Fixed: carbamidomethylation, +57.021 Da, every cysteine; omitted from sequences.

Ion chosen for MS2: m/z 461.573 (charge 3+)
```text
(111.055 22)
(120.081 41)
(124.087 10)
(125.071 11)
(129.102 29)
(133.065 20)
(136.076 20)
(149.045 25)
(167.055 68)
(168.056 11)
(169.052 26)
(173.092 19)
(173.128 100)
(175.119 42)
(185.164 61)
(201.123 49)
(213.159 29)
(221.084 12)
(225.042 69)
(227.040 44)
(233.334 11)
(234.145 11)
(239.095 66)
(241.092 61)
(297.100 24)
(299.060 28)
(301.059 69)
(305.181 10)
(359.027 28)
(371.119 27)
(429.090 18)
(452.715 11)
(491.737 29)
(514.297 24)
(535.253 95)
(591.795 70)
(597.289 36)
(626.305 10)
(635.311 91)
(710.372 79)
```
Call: ISISTSGGSFRN[Deamidated]R
Confidence: fairly high, 85%
Also possible: another sequence or form - very low, 15%
Calculated monoisotopic mass: 1381.6950 Da; Protein: Keratin, type II cytoskeletal 5 (KRT5, P13647); Measured neutral mass: 1381.697 Da
Annotation: 175.119 is y1 | 491.737 is y9 2+ | 535.253 is y10 2+ | 591.795 is y11 2+ | 635.311 is y12 2+ | 201.123 is b2 | 626.305 is y12-H2O 2+ | 173.128 is a2 | 120.081 is imm(F)

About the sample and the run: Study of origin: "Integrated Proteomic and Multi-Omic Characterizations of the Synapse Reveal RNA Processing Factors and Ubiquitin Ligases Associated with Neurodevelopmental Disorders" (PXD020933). Organisms in this study: Homo sapiens and Mus musculus. Conditions of this sample: material: cortex; genotype: wild type; treatment: immunoprecipitation with anti-DDX3X; time: adult; extract: immunoprecipitate. The protease here was trypsin. Run on Q Exactive, fragmented with HCD.